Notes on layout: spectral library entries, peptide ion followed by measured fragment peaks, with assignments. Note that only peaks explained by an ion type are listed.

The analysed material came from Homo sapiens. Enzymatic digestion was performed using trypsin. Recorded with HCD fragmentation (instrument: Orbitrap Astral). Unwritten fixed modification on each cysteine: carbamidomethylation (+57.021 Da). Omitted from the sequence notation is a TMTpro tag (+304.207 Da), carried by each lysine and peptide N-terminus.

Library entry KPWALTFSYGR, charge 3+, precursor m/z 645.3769
1. (175.12,0.227) y1
2. (305.21,0.223) cleaved tag
3. (369.26,0.617) b1²⁺
4. (482.24,0.099) y4
5. (546.35,0.138) b4²⁺
6. (602.88,0.177) b5²⁺
7. (629.30,0.142) y5
8. (730.35,0.110) y6
9. (843.44,0.322) y7
10. (1179.59,0.222) y10-H2O
11. (1197.60,1.000) y10
Match confidence: firm, 99%

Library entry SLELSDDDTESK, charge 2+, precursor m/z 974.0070
1. (305.21,0.313) cleaved tag
2. (318.09,0.260) int SDD
3. (392.24,1.000) b1
4. (451.32,0.215) y1
5. (477.34,0.397) a2
6. (538.35,0.222) y2
7. (634.38,0.656) b3
8. (649.39,0.179) y3-H2O
9. (747.46,0.273) b4
10. (883.48,0.614) y5
11. (949.53,0.519) b6
12. (980.48,0.350) y6-H2O
13. (1313.64,0.164) y9
Match confidence: firm, 99%